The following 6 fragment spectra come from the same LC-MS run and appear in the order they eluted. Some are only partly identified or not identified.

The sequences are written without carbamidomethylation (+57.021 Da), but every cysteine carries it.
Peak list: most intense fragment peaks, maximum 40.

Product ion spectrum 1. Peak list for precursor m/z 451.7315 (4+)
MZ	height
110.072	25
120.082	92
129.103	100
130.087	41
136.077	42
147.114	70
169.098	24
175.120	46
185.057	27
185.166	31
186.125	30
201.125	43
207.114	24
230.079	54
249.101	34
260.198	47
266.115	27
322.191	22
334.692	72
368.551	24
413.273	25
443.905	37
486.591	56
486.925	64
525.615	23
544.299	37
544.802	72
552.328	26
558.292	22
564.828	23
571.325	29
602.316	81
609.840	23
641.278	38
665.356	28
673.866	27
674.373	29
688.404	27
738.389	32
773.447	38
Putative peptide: NN[Deamidated]VEQDLKEKEDTIK (60%) / N[Deamidated]NVEQDLKEKEDTIK (35%)
Localization is not certain.
Assignments (top candidate): 147.114 is y1, 260.198 is y2, 552.328 is y9++, 368.551 is y9+++, 609.840 is y10++, 673.866 is y11++, 738.389 is y12++, 525.615 is y13+++, 230.079 is b2, 129.103 is y1-H2O, 130.087 is y1-NH3, 665.356 is y11-NH3++, 674.373 is y11++ isotope

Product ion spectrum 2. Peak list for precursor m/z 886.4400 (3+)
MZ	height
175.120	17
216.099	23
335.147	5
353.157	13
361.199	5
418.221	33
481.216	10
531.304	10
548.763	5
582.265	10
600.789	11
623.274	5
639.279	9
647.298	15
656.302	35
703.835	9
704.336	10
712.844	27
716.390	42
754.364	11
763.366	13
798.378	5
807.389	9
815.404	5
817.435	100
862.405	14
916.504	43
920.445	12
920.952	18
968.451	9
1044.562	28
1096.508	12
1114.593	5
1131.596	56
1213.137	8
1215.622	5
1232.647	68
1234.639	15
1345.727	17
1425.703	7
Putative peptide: SQHQTKEEQSQITSQVTGQIGWR with an M+1 precursor (90%)
Assignments: 175.120 is y1, 361.199 is y2, 418.221 is y3, 531.304 is y4, 716.390 is y6, 817.435 is y7, 916.504 is y8, 1044.562 is y9, 1131.596 is y10, 1232.647 is y11, 1345.727 is y12, 216.099 is b2, 353.157 is b3, 481.216 is b4, 582.265 is b5, 968.451 is b8, 1096.508 is b9, 548.763 is b9++, 656.302 is b11++, 712.844 is b12++, 763.366 is b13++, 920.445 is b16++, 1215.622 is y11-NH3, 335.147 is b3-H2O, 647.298 is b11-H2O++, 703.835 is b12-H2O++, 704.336 is b12-NH3++, 754.364 is b13-H2O++, 798.378 is b14-NH3++, 862.405 is b15-NH3++, 920.952 is b16++ isotope

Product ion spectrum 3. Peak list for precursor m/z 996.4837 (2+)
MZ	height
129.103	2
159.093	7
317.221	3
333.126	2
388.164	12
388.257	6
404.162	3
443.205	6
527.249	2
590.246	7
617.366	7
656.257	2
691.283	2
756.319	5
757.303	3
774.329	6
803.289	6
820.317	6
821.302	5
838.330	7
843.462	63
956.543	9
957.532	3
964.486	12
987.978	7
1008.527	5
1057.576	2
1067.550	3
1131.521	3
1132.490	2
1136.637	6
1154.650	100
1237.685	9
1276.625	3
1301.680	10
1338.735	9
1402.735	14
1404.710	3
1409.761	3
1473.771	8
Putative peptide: WSNMATM[Oxidation]PTLPETQAGIK (99%)
Assignments: 317.221 is y3, 388.257 is y4, 617.366 is y6, 843.462 is y8, 956.543 is y9, 1154.650 is y11, 1301.680 is y12, 1402.735 is y13, 1473.771 is y14, 388.164 is b3, 590.246 is b5, 691.283 is b6, 838.330 is b7, 129.103 is y1-H2O, 1136.637 is y11-H2O, 1237.685 is y12-CH4SO, 1338.735 is y13-CH4SO, 774.329 is b7-CH4SO, 820.317 is b7-H2O, 821.302 is b7-NH3, 1132.490 is b10-NH3, 964.486 is precursor-CH4SO++, 987.978 is precursor-NH3++, 333.126 is int(SNM), 404.162 is int(SNMA), 527.249 is int(PETQA), 159.093 is W immonium

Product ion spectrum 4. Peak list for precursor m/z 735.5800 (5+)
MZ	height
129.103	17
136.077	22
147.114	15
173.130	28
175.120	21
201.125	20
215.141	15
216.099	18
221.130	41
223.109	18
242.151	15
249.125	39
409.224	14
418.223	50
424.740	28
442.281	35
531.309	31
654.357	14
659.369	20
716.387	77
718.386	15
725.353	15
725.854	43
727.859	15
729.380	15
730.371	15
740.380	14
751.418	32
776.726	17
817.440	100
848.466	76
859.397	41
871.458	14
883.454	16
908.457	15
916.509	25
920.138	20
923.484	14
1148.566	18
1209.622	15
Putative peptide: TFITQQGIKSQHQTKEEQSQ[Deamidated]ITSQVTGQIGWR (15%) / TFITQ[Deamidated]QGIKSQHQTKEEQSQITSQVTGQIGWR (10%) / TFITQQGIKSQHQTKEEQ[Deamidated]SQITSQVTGQIGWR (10%) / TFITQQ[Deamidated]GIKSQHQTKEEQSQITSQVTGQIGWR (10%)
Localization is not certain.
Assignments (top candidate): 175.120 is y1, 418.223 is y3, 531.309 is y4, 659.369 is y5, 716.387 is y6, 817.440 is y7, 409.224 is y7++, 916.509 is y8, 249.125 is b2, 920.138 is b24+++, 729.380 is y13-NH3++, 221.130 is a2, 173.130 is int(VT-CO), 201.125 is int(VT), 215.141 is int(IT), 216.099 is int(SQ), 242.151 is int(QI)

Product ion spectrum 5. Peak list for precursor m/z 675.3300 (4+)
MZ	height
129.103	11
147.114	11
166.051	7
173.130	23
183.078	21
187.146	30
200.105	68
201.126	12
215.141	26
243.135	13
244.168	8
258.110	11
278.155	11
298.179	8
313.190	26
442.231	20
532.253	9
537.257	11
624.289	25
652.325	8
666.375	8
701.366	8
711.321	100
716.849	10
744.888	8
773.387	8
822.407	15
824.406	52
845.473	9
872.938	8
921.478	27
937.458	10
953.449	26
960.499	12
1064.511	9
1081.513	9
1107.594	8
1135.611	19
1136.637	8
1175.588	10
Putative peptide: AQLEPLQQHLQDSQQEISSMQMK with an M+1 precursor (85%)
Assignments: 147.114 is y1, 278.155 is y2, 537.257 is y4, 624.289 is y5, 711.321 is y6, 824.406 is y7, 953.449 is y8, 1081.513 is y9, 200.105 is b2, 313.190 is b3, 442.231 is b4, 701.366 is b12++, 744.888 is b13++, 872.938 is b15++, 937.458 is b16++, 129.103 is y1-H2O, 532.253 is y9-H2O++, 183.078 is b2-NH3, 173.130 is int(IS-CO), 201.126 is int(IS), 215.141 is int(LE-CO), 243.135 is int(LE), 258.110 is int(QE)

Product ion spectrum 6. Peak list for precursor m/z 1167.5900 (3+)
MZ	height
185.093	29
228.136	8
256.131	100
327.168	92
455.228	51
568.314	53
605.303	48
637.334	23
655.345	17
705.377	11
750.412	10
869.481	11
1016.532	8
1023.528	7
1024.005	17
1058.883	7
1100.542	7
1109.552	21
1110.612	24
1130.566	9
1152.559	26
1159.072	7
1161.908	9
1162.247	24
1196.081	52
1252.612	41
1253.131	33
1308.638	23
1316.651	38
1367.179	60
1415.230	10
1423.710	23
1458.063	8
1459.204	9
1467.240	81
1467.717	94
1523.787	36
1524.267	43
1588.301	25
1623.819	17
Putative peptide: [Acetyl]-AAAAQLSLTQLSSGNPVYEKYYRQVDTGNTGR (90%)
Assignments: 605.303 is y6, 1023.528 is y17++, 1152.559 is y20++, 1196.081 is y21++, 1252.612 is y22++, 1316.651 is y23++, 1367.179 is y24++, 1423.710 is y25++, 1467.240 is y26++, 1523.787 is y27++, 185.093 is b2, 256.131 is b3, 327.168 is b4, 455.228 is b5, 568.314 is b6, 655.345 is b7, 869.481 is b9, 1110.612 is b11, 1100.542 is y19-NH3++, 637.334 is b7-H2O, 750.412 is b8-H2O, 1109.552 is b21-NH3++, 228.136 is a3, 1161.908 is precursor-NH3+++, 1162.247 is precursor-NH3+++ isotope

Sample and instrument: Sample: Homo sapiens. For digestion, trypsin was used. Fragmentation technique: HCD.